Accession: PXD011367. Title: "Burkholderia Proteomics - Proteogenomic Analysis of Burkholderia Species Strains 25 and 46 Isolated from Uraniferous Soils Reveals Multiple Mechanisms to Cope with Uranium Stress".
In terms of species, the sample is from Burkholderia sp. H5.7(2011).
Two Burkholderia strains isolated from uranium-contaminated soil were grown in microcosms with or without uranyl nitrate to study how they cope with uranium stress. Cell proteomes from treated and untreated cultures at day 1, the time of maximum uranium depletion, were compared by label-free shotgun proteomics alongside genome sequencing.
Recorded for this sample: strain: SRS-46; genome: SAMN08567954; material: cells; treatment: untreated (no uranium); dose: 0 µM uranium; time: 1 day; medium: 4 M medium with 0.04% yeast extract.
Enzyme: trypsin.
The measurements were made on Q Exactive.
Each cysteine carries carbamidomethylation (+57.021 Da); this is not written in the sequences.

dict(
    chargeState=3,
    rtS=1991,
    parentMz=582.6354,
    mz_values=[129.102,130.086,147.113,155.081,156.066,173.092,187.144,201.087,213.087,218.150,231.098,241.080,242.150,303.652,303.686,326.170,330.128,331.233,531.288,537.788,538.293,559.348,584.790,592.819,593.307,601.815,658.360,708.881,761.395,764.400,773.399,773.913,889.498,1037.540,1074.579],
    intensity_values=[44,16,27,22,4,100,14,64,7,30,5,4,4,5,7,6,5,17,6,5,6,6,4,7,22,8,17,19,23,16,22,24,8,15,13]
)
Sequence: AEETLQNAKSDLDLAK (moderate) / AEETLQNAKSDIDLAK (very low)
Leucine and isoleucine cannot be told apart here.
Peak identities for the first candidate: 129.102 [y1-H2O], 130.086 [y1-NH3], 147.113 [y1], 173.092 [a2], 201.087 [b2], 213.087 [int(ET-H2O)], 218.150 [y2], 231.098 [int(ET)], 242.150 [int(LQ)], 330.128 [b3], 331.233 [y3], 537.788 [y10²⁺], 559.348 [y5], 592.819 [y11-H2O²⁺], 593.307 [y11-NH3²⁺], 601.815 [y11²⁺], 658.360 [y12²⁺], 708.881 [y13²⁺], 761.395 [y7], 764.400 [y14-H2O²⁺], 773.399 [y14²⁺], 889.498 [y8], 1074.579 [y10]